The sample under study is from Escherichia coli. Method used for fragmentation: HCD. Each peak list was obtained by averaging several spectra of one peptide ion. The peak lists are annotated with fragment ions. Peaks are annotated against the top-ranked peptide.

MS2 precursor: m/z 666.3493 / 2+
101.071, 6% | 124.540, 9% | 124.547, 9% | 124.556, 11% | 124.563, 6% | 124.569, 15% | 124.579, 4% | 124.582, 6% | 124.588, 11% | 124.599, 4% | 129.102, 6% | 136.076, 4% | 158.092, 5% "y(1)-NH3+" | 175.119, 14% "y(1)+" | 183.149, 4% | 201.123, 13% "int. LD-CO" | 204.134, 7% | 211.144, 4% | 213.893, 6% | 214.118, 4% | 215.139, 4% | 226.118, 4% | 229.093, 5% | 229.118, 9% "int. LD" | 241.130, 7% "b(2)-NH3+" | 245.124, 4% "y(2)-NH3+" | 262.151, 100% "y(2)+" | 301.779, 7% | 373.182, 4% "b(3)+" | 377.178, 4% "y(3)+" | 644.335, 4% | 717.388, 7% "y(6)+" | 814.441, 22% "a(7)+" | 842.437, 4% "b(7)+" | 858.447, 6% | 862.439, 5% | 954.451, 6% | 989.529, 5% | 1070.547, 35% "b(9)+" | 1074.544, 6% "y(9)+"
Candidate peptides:
#1 TRDELNLLDSR 99%
Mods: none; Backbone bonds with an ion: 7 of 10; Source protein: GDP-L-fucose synthase (fcl, P32055); Residues: 35-45; Protein's organism: Escherichia coli; Order not shown by the fragments: T1-R2, E4-L5, N6-L7